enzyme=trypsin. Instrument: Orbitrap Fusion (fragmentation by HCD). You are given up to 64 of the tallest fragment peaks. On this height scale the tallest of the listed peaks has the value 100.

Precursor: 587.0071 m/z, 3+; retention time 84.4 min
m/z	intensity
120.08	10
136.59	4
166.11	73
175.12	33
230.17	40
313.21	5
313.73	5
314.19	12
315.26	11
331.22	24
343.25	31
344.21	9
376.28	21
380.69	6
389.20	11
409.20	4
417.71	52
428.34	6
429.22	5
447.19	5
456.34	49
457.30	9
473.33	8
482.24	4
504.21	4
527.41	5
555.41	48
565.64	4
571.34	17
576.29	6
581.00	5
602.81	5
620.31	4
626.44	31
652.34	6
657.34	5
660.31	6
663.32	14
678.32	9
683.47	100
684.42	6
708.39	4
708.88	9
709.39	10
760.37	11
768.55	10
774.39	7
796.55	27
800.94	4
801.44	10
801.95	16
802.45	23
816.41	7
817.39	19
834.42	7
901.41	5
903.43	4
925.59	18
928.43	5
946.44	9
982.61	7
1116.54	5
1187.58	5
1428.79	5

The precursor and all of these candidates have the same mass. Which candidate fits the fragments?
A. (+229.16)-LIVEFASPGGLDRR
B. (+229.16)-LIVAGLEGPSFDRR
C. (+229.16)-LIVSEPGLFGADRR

B. The b and y ions that match come to 10 for A, 19 for B and 10 for C.

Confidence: secure
Peak annotations: [(120.08, "immonium F"), (166.11, "y2++"), (175.12, "y1"), (230.17, "cleaved tag"), (313.21, "y2-H2O"), (314.19, "y2-NH3"), (315.26, "a1"), (331.22, "y2"), (343.25, "b1"), (380.69, "y6-NH3++"), (389.20, "y6++"), (409.20, "y7-NH3++"), (417.71, "y7++"), (428.34, "a2"), (429.22, "y3-NH3"), (447.19, "int(PSFD)"), (456.34, "b2"), (482.24, "y8++"), (527.41, "a3"), (555.41, "b3"), (576.29, "y4-NH3"), (581.00, "prec-H2O+++"), (602.81, "y11++"), (626.44, "b4"), (652.34, "y12++"), (663.32, "y5-NH3"), (683.47, "b5"), (708.88, "y13++"), (709.39, "y13++ iso1"), (760.37, "y6-NH3"), (768.55, "a6"), (796.55, "b6"), (816.41, "y7-H2O"), (817.39, "y7-NH3"), (834.42, "y7"), (925.59, "b7"), (946.44, "y8-NH3"), (982.61, "b8"), (1116.54, "y10-NH3"), (1187.58, "y11-NH3"), (1428.79, "b12")]